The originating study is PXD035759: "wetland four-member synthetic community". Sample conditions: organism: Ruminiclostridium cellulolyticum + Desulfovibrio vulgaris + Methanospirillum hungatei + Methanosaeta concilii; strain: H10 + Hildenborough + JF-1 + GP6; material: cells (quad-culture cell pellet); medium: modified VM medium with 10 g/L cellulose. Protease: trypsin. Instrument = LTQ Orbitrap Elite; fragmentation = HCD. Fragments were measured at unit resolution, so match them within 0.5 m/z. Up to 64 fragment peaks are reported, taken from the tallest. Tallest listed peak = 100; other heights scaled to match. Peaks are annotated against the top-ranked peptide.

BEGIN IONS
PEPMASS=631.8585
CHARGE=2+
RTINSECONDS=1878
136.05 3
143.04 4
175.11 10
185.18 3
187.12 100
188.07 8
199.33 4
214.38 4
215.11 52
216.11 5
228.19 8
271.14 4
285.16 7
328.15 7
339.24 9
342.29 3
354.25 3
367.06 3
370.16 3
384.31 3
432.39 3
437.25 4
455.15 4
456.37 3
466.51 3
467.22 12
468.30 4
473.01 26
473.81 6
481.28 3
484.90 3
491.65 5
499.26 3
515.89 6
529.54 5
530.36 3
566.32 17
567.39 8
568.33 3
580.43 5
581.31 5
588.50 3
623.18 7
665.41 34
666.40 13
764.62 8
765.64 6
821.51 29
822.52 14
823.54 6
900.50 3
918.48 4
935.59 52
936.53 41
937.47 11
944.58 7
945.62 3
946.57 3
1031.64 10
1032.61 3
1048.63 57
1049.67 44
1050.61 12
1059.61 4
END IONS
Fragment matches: {"y1": 175.11, "y3": 467.22, "y4": 566.32, "y5": 665.41, "y6": 764.62, "y7": 821.51, "y8": 935.59, "y9": 1048.63, "b2": 215.11, "b3": 328.15, "b5": 499.26, "y8-NH3": 918.48, "y9-NH3": 1031.64, "b5-H2O": 481.28, "b6-H2O": 580.43, "a2": 187.12, "immonium Y": 136.05, "y4 M+1": 567.39, "y5 M+1": 666.40, "y7 M+1": 822.52, "y9-NH3 M+1": 1032.61, "y9 M+1": 1049.67}
Peptide candidates:
  TIINGVVVYER, 99%
PTMs: none; Molecular formula: C57H95N15O17; Calculated mass: 1261.7030 Da; Explained intensity: 65%; Cleavages seen: 8 of 10; Protein's organism: Ruminiclostridium cellulolyticum; Observed mass: 1261.702 Da